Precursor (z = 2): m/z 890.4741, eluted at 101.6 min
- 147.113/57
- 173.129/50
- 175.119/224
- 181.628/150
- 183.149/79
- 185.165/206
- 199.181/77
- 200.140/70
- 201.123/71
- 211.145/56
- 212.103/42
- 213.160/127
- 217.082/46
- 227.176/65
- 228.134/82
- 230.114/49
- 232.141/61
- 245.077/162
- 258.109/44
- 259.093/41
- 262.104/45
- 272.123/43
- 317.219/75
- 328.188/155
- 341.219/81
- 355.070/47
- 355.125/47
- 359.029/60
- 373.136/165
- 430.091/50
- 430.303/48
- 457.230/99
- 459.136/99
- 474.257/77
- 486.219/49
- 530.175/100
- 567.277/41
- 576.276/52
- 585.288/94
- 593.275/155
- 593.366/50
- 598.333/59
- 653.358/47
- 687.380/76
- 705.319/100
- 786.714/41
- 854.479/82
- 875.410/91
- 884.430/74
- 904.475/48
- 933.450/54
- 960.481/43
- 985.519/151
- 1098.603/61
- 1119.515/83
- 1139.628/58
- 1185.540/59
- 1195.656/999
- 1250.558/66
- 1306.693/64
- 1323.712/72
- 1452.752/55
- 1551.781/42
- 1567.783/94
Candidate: LVDEQPIMNFYLGLK
Conf.: 99%
Modified residues: none
Molecular formula: C83H130N18O23S
Mass error: +3.3 ppm
Bond coverage: 11 of 14
Neutral mass: 1778.934 Da
Labelled peaks:
147.113	y1
317.219	y3
430.303	y4
593.366	y5
854.479	y7
985.519	y8
1098.603	y9
1195.656	y10
598.333	y10++
1323.712	y11
1452.752	y12
1567.783	y13
213.160	b2
328.188	b3
457.230	b4
585.288	b5
1306.693	y11-NH3
567.277	b5-H2O
185.165	a2
183.149	PI-CO internal
211.145	PI internal
217.082	DE-CO internal
230.114	EQ-CO internal
245.077	DE internal
258.109	EQ internal
355.125	DEQ-H2O internal
373.136	DEQ internal

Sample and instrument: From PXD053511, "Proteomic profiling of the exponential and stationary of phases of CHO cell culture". The biological source of the sample is Cricetulus griseus. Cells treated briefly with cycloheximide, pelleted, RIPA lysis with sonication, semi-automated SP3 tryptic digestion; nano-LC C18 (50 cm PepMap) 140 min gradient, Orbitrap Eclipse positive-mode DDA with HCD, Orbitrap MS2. Digestion: trypsin. Spectra from Orbitrap Eclipse, fragmentation method HCD.